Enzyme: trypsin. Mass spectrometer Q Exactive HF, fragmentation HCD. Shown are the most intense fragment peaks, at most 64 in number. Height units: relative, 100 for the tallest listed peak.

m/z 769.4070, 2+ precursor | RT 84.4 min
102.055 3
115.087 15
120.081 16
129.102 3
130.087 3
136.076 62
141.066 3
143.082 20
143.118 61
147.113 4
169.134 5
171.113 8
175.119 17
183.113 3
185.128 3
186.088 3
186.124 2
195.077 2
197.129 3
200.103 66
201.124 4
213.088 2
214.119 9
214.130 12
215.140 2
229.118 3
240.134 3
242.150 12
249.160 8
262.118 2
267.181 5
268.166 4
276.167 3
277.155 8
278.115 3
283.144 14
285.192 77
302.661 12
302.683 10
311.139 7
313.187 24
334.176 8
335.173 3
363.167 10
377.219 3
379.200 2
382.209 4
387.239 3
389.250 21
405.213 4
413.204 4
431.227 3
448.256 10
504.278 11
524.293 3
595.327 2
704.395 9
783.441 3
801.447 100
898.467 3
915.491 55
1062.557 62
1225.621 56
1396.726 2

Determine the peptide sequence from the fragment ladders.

A precursor at m/z 769.4070 with charge 2+ means a neutral mass of 1536.799 Da.

y ions in order from the C-terminus, measured from water plus a proton (19.018):
y1 175.119: +156.101 = R
y2 276.167: +101.048 = T
y3 389.250: +113.083 = L/I
y4 504.278: +115.028 = D
y6 704.395: +200.117 = a gap that could be L/I + S, or T + V
y7 801.447: +97.052 = P
y8 915.491: +114.044 = N
y9 1062.557: +147.066 = F
y10 1225.621: +163.064 = Y
Gap from the last y ion to MH+: 312.19 = possibly R + R

Starting from a proton (1.007), the b series reads from the N-terminus:
b2 143.082: +142.075 = possibly A + A
b3 200.103: +57.021 = G
b4 313.187: +113.084 = L/I

From these steps alone: [gap 142.075]GLYFNP[gap 200.117]DLTR. L is written for L/I.

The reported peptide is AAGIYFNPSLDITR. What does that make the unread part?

Gap 142.075 -> AA (142.074)
Gap 200.117 -> SL (200.116)
Peptide mass: 1536.794 Da (calculated).

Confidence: very strong
What each peak is: y7 801.447, a4 285.192, b3 200.103, imm. Y 136.076, y9 1062.557, int(GI-CO) 143.118, y10 1225.621, y8 915.491, b4 313.187, y3 389.250, b2 143.082, y1 175.119, imm. F 120.081, a2 115.087, int(YF-CO) 283.144, int(AGI) 242.150, y4 504.278, y6 704.395, int(IY-CO) 249.160, int(IY) 277.155, int(GIY) 334.176, int(GI) 171.113, int(YF) 311.139, int(SL) 201.124, int(PSLD) 413.204, int(AGIY) 405.213, int(SL-H2O) 183.113, y8-NH3 898.467, y2 276.167, int(IT-H2O) 197.129, int(LD) 229.118, y7-H2O 783.441, int(FN) 262.118, int(IT) 215.140